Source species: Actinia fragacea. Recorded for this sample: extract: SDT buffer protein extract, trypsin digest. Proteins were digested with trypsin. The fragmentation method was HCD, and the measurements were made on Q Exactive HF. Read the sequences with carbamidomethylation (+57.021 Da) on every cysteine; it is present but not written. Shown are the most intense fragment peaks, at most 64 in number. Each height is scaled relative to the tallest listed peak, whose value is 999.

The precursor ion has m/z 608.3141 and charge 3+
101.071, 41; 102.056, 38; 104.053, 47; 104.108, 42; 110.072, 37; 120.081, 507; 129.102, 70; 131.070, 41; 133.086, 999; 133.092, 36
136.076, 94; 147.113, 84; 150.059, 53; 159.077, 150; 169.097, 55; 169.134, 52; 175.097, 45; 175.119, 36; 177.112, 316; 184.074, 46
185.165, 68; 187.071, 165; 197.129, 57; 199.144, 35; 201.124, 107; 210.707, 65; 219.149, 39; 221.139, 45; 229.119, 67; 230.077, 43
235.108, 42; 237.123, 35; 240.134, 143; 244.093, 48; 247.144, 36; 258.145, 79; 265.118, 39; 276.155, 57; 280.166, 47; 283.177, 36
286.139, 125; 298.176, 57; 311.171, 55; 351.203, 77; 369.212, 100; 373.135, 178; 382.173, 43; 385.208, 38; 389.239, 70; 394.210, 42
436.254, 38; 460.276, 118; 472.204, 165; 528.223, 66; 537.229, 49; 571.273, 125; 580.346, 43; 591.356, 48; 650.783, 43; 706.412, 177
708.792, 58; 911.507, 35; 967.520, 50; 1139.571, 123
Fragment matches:
  102.056 Imm-E
  120.081 Imm-F
  129.102 y1-H2O
  147.113 y1
  159.077 a2
  187.071 b2
  230.077 GDG internal
  244.093 b3
  258.145 y2-H2O
  276.155 y2
  286.139 GEV internal
  373.135 b4
  385.208 GEVV internal
  389.239 y3
  394.210 FVF internal
  460.276 y4
  472.204 b5
  571.273 b6
  706.412 y6
  967.520 y9
  1139.571 y11
Best hit: DAGEVVIGDGGFVFALEK, 99%
Chemical formula: C83H127N19O27 | Calculated monoisotopic mass: 1821.9149 Da | Precursor mass error: +3.1 ppm | Explained intensity: 41% | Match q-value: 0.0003 | Peptide ends: one end was not made by the enzyme | Order not fixed by the main ion series: D1-A2, G8-D9, G10-F12, V13-F14